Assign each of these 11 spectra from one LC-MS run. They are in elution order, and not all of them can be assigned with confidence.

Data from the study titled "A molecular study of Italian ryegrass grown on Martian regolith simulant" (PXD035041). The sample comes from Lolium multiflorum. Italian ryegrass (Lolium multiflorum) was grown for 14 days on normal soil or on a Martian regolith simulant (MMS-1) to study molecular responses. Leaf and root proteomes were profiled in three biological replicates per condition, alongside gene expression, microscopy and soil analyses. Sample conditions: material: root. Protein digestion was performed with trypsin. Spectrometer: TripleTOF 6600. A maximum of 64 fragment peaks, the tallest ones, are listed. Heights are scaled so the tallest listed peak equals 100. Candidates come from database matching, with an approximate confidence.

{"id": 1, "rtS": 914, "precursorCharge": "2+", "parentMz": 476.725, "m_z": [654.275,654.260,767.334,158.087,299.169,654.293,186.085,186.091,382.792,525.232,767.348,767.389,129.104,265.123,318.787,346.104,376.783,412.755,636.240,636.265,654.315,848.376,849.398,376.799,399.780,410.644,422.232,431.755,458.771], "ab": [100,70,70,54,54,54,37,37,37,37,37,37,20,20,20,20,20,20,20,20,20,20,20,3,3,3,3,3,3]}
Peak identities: 525.232: y5, 654.275: y6 +E, 767.348: y7 +I, 186.085: b2 +NA, 299.169: b3 +I, 129.104: y1-H2O, 636.265: y6-H2O, 158.087: a2
ID: NAIEAM[+31.9898]SGK (40%)

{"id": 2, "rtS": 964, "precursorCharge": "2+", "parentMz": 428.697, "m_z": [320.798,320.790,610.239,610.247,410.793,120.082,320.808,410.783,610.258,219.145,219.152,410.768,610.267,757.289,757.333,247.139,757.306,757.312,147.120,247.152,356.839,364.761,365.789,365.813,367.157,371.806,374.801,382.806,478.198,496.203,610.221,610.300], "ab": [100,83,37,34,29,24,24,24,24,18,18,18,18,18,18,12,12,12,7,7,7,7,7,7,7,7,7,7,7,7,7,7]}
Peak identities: 367.157: y3 +GM[+31.9898]K, 496.203: y4 +E, 610.247: y5 +N, 757.312: y6 +F, 247.139: b2 +VF, 478.198: y4-H2O, 219.152: a2, 120.082: imm(F)
ID: VFNEGM[+31.9898]K (90%)

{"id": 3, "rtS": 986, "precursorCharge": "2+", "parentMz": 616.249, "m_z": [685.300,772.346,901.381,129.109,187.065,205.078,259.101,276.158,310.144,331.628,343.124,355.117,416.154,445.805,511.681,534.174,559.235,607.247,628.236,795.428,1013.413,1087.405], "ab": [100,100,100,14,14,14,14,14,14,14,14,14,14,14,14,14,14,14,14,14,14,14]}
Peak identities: 310.144: y2 +M[+31.9898]K, 685.300: y7, 772.346: y8 +S, 901.381: y9 +E, 1087.405: y11 +GE, 1013.413: y10-NH3, 607.247: prec-H2O(2+), 259.101: SGGG internal
ID: SGGEESGGGGFM[+31.9898]K (40%)

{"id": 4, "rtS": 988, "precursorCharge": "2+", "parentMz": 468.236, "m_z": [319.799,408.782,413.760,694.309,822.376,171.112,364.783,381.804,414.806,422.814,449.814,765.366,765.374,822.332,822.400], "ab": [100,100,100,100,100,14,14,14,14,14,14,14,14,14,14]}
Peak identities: 694.309: y6, 765.366: y7 +A, 822.376: y8 +G, 171.112: b2 +IG
ID: IGAP[+15.9949]AM[+15.9949]TSR (35%)

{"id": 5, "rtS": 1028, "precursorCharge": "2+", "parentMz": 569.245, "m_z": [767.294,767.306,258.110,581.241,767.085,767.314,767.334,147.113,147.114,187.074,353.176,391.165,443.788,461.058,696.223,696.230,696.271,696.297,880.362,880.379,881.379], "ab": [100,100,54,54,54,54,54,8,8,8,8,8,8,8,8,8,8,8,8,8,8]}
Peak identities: 581.241: y4, 696.271: y5 +D, 767.294: y6 +A, 880.379: y7 +L, 187.074: b2 +EG, 258.110: b3 +A, 353.176: b4-H2O, 881.379: y7 13C
ID: EGALADENM[+31.9898]R (85%)

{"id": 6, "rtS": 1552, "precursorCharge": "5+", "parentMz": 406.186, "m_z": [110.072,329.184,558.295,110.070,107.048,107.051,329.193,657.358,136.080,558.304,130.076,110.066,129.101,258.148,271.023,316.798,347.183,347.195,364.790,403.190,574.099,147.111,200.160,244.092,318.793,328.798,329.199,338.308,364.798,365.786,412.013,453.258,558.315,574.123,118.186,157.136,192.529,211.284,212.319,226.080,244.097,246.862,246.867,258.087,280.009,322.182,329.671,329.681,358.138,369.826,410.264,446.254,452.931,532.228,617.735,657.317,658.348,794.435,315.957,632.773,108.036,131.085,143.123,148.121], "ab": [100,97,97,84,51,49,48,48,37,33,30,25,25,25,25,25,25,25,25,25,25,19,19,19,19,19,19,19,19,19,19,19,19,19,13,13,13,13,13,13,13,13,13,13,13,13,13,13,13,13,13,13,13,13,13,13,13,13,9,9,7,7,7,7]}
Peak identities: -
ID: no peptide assigned

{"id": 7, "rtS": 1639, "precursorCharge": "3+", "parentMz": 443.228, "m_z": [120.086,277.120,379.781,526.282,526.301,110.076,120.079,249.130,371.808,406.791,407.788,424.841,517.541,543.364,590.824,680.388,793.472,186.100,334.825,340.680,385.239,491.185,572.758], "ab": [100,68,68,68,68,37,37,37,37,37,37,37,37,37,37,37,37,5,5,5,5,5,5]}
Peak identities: 680.388: y6, 793.472: y7 +L, 526.282: y9(2+) +EE, 277.120: b2 +FE, 526.301: y5-NH3, 120.079: imm(F)
ID: FEEELHSALPR (85%)

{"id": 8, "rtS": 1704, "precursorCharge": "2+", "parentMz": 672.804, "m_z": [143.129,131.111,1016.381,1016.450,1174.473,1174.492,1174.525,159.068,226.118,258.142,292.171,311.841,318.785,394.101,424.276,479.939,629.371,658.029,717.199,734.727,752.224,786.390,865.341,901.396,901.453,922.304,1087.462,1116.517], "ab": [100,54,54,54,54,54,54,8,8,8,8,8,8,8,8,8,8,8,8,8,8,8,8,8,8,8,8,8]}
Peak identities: 786.390: y6, 901.396: y7 +D, 1016.450: y8 +D, 1087.462: y9 +A, 1174.492: y10 +S, 258.142: b3 +GIS
ID: GISADDM[+31.9898]EAIYK (35%)

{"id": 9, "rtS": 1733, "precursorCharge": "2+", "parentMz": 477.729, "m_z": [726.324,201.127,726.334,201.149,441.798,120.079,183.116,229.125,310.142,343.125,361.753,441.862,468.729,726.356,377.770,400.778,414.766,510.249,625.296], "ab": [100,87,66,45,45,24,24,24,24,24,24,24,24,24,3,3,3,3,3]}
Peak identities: 310.142: y2 +M[+31.9898]K, 510.249: y4 +SL, 625.296: y5 +D, 726.334: y6 +T, 229.125: b2 +DL, 201.127: a2, 468.729: prec-H2O(2+)
ID: DLTDSLM[+31.9898]K (90%)

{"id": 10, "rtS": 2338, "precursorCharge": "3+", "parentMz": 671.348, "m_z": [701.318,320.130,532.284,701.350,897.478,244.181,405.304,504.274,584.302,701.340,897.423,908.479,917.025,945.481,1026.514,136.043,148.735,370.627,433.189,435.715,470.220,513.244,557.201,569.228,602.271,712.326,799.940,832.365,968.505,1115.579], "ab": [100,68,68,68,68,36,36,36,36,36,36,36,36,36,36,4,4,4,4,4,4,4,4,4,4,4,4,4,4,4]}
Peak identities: 701.350: y7, 897.478: y9 +PV, 968.505: y10 +A, 532.284: b5, 945.481: b10, 1115.579: b12 +VA, 1026.514: b11-H2O, 320.130: M[+31.9898]VG internal
ID: VM[+31.9898]VGLPTTGGVAPVPAAEEGK (35%)

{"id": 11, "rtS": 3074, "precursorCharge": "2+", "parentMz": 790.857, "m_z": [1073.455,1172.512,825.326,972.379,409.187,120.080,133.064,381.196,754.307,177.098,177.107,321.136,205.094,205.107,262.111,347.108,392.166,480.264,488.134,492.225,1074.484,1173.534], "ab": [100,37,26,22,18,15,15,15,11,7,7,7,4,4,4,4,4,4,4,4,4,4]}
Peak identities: 754.307: y6, 825.326: y7 +A, 972.379: y8 +F, 1073.455: y9 +T, 205.094: b2 +GF, 262.111: b3 +G, 409.187: b4 +F, 1172.512: b11, 392.166: y3-NH3, 177.107: a2, 120.080: imm(F), 1173.534: b11 13C
ID: GFGFVTFATDEAM[+31.9898]R (70%)